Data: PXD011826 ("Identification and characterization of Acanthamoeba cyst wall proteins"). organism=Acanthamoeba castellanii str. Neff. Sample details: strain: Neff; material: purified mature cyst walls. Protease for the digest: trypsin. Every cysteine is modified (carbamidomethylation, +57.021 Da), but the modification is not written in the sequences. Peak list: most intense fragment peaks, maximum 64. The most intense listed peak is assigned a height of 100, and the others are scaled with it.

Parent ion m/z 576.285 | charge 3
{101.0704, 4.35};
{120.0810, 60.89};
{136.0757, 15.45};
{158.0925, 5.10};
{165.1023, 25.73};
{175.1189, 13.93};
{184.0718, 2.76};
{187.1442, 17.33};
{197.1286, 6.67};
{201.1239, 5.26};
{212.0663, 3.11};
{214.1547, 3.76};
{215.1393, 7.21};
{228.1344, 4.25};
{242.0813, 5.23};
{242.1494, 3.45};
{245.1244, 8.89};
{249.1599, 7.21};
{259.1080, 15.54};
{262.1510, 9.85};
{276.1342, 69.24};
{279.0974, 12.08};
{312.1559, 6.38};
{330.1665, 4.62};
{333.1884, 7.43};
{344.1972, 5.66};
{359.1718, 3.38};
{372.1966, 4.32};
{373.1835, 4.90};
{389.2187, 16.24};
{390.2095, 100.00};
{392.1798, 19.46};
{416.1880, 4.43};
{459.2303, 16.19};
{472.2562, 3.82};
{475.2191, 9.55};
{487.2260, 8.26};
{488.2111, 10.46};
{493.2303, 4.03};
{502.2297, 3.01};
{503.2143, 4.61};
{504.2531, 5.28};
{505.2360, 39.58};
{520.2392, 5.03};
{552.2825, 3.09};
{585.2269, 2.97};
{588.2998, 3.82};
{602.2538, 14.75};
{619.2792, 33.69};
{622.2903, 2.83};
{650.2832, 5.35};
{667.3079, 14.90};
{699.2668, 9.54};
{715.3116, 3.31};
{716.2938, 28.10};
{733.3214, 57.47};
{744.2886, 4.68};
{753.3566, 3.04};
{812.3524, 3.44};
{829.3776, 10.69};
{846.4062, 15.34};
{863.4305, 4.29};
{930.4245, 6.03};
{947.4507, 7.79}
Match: FQIYDITLNNN(+0.98)GASR (98%)
PTMs: deamidation on N11
Elemental formula: C75H115N21O26
Calculated monoisotopic mass: 1725.8322 Da
Bond coverage: 13 of 14
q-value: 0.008
Protein: Carbohydrate binding domain cbm49 protein (ACA1_377670, L8GSU2)
Location: 194-208
Protein's organism: Acanthamoeba castellanii
Precursor neutral mass: 1725.833 Da
Stretches of unproven order: F1-Q2
What each peak is: 175.1189 y1, 262.1510 y2, 333.1884 y3, 390.2095 y4, 505.2360 y5, 619.2792 y6, 733.3214 y7, 846.4062 y8, 947.4507 y9, 276.1342 b2, 389.2187 b3, 552.2825 b4, 667.3079 b5, 158.0925 y1-NH3, 245.1244 y2-NH3, 372.1966 y4-H2O, 373.1835 y4-NH3, 487.2260 y5-H2O, 488.2111 y5-NH3, 602.2538 y6-NH3, 715.3116 y7-H2O, 716.2938 y7-NH3, 829.3776 y8-NH3, 930.4245 y9-NH3, 259.1080 b2-NH3, 650.2832 b5-NH3, 863.4305 b7-H2O, 187.1442 IT-CO internal, 197.1286 IT-H2O internal, 214.1547 QI-CO internal, 215.1393 IT internal, 228.1344 LN internal, 242.1494 QI internal, 279.0974 YD internal, 312.1559 DIT-H2O internal, 330.1665 DIT internal, 392.1798 IYD internal, 493.2303 YDIT internal, 520.2392 QIYD internal, 101.0704 Imm-Q, 120.0810 Imm-F, 136.0757 Imm-Y